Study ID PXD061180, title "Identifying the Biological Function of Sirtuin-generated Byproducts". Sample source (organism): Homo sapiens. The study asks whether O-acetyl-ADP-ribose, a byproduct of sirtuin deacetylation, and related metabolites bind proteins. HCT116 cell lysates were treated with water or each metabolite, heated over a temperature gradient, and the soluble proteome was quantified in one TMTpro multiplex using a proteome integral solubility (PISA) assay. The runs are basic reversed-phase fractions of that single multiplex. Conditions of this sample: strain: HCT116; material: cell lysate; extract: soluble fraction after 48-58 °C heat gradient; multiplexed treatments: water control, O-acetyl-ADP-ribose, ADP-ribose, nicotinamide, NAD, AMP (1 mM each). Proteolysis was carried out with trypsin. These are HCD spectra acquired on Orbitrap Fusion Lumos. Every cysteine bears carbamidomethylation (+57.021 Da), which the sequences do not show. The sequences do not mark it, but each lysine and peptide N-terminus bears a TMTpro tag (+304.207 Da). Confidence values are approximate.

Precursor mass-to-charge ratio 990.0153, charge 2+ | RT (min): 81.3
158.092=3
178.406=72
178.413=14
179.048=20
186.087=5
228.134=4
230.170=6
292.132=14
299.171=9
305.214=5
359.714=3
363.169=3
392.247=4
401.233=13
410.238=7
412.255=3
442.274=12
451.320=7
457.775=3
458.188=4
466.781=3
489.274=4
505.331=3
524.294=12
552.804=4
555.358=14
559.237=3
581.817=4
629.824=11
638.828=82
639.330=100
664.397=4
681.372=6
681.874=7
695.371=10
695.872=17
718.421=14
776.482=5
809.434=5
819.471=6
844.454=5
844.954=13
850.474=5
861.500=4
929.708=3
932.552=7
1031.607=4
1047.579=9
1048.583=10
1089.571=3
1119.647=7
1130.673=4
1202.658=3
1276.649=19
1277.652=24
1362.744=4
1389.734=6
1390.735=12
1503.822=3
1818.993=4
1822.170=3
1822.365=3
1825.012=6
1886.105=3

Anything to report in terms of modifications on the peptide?
None to report.

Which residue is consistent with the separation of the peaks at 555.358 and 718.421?
The step is 163.063; tyrosine (Y) has residue mass 163.063 and matches it.

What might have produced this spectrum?
1. HLYTLDGGDIINALC (prob. 99%)

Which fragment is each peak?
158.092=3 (?)
178.406=72 (?)
178.413=14 (?)
179.048=20 (y1)
186.087=5 (?)
228.134=4 (?)
230.170=6 (?)
292.132=14 (y2)
299.171=9 (INA internal)
305.214=5 (whole tag)
359.714=3 (?)
363.169=3 (y3)
392.247=4 (?)
401.233=13 (?)
410.238=7 (?)
412.255=3 (IINA internal)
442.274=12 (b1)
451.320=7 (?)
457.775=3 (?)
458.188=4 (?)
466.781=3 (?)
489.274=4 (?)
505.331=3 (?)
524.294=12 (?)
552.804=4 (b7^2)
555.358=14 (b2)
559.237=3 (?)
581.817=4 (?)
629.824=11 (b9-H2O^2)
638.828=82 (b9^2)
639.330=100 (b9^2 M+1)
664.397=4 (?)
681.372=6 (?)
681.874=7 (?)
695.371=10 (b10^2)
695.872=17 (?)
718.421=14 (b3)
776.482=5 (?)
809.434=5 (?)
819.471=6 (b4)
844.454=5 (b13^2)
844.954=13 (?)
850.474=5 (?)
861.500=4 (?)
929.708=3 (?)
932.552=7 (b5)
1031.607=4 (?)
1047.579=9 (b6)
1048.583=10 (b6 M+1)
1089.571=3 (?)
1119.647=7 (?)
1130.673=4 (?)
1202.658=3 (?)
1276.649=19 (b9)
1277.652=24 (b9 M+1)
1362.744=4 (?)
1389.734=6 (b10)
1390.735=12 (?)
1503.822=3 (?)
1818.993=4 (?)
1822.170=3 (?)
1822.365=3 (?)
1825.012=6 (?)
1886.105=3 (?)

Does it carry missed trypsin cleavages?
None.